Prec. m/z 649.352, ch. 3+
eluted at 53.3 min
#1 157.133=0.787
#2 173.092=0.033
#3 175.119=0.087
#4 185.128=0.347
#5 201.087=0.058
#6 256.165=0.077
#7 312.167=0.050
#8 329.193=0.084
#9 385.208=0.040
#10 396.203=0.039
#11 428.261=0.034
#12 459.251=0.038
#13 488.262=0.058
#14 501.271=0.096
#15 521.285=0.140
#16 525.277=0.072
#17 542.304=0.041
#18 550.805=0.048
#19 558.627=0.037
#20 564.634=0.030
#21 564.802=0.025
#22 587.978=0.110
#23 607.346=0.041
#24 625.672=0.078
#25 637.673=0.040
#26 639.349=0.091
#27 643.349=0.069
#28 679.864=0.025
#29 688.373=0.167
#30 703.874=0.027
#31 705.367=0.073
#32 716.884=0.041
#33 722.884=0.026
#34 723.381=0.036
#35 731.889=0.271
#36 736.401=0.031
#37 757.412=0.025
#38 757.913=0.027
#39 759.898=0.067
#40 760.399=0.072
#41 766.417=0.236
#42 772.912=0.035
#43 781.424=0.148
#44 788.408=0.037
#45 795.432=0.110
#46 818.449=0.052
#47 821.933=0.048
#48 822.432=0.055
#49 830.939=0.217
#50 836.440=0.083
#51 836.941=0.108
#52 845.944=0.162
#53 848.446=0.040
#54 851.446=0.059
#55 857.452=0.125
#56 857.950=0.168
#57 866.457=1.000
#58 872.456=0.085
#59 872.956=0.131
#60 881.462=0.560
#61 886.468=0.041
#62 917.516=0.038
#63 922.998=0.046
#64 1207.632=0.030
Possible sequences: none found
Measured neutral mass: 1945.034 Da

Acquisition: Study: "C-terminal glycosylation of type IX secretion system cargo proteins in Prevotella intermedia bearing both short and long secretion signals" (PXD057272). The specimen is from Prevotella intermedia ATCC 25611 = DSM 20706. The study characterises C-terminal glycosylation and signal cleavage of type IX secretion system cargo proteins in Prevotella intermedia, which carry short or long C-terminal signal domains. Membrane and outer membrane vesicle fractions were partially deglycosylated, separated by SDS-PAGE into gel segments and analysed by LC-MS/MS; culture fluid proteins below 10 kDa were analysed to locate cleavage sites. Sample conditions: strain: ATCC 25611; medium: brain-heart infusion and tryptic soy broth with hemin, vitamin K and cysteine; time: 24 h growth. Protease: trypsin. Measurements were performed with Orbitrap Fusion Lumos as the instrument.